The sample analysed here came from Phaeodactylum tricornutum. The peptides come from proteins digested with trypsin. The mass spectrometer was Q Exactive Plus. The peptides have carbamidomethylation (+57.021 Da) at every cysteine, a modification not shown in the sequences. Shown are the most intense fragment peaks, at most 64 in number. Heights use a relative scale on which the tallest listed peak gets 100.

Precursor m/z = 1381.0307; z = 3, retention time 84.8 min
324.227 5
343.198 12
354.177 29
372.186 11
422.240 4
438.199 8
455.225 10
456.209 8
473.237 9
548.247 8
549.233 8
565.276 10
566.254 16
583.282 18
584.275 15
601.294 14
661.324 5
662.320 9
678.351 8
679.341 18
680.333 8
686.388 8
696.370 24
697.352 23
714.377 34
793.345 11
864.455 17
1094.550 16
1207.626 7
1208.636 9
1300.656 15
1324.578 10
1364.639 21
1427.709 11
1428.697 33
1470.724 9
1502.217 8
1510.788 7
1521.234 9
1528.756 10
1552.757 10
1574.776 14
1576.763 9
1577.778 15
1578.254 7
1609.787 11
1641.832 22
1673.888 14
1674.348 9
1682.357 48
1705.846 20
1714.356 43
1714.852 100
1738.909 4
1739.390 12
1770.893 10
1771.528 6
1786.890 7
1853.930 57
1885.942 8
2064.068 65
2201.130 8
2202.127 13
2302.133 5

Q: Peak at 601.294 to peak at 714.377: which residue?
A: That is a gap of 113.083, so it matches leucine or isoleucine (L/I) (residue mass 113.084).

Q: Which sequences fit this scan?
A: NGSITQLPILTM(ox)PNDDITHPIPDLTGYITEGQIYLDR (prob. 99%)

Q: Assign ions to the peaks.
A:
  1714.85 y30++ isotope
  2064.07 y18
  1853.93 y16
  1682.36 y30-CH4SO++
  1714.36 y30++
  714.38 b7
  1428.70 y25++
  354.18 b4-H2O
  696.37 b7-H2O
  697.35 b7-NH3
  1641.83 y14
  1705.85 y30-NH3++
  583.28 b6-H2O
  864.46 y7
  1094.55 y9
  584.28 b6-NH3
  601.29 b6
  1574.78 b29++
  2202.13 y19 isotope
  343.20 internal ITQ
  372.19 b4
  1427.71 y12
  455.23 b5-H2O
  1552.76 y27++
  1528.76 y13
  1770.89 y31++
  1208.64 y10 isotope
  473.24 b5
  1502.22 y26++
  456.21 b5-NH3
  2201.13 y19
  1207.63 y10
  2302.13 y20
  324.23 internal LPI